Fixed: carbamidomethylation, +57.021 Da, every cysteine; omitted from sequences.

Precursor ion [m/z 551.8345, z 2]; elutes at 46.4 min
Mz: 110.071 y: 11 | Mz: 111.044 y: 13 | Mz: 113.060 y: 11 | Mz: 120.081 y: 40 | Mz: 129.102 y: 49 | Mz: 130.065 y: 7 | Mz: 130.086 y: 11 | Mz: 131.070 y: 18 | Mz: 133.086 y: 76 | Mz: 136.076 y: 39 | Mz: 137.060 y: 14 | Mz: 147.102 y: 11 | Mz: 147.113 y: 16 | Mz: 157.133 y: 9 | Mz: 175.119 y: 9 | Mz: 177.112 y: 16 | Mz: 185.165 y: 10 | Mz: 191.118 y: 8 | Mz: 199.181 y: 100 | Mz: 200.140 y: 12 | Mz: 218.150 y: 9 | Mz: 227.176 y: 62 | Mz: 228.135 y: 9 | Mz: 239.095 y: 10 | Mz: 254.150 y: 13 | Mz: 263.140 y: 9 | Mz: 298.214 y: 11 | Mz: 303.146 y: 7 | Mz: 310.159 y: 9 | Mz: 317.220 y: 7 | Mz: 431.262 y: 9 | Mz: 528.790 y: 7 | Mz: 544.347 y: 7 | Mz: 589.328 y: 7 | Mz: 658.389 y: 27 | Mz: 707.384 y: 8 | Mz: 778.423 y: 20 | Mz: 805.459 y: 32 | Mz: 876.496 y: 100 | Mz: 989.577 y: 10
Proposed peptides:
1. LLAFNLNVAK (99%)
Modified residues: none | Chemical formula: C52H87N13O13 | Calculated monoisotopic mass: 1101.6546 Da | Precursor mass error: -0.2 ppm | Cleavages seen: 9 of 9 | Neutral mass: 1101.654 Da | Peptide ends: one end was not made by the enzyme | Order taken from the database: none
Identified fragments:
120.081,imm F
129.102,y1-H2O
130.086,y1-NH3
147.113,y1
199.181,a2
200.140,y2-H2O
218.150,y2
227.176,b2
228.135,int NL
298.214,b3
317.220,y3
431.262,y4
544.347,y5
658.389,y6
805.459,y7
876.496,y8
989.577,y9

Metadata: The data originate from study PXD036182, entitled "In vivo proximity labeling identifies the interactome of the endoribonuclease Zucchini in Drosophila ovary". Sample species: Drosophila melanogaster. Conditions of this sample: material: ovary; extract: streptavidin-enriched biotinylated peptides. Enzyme used for proteolysis: trypsin. Recorded with HCD fragmentation (instrument: Orbitrap Eclipse).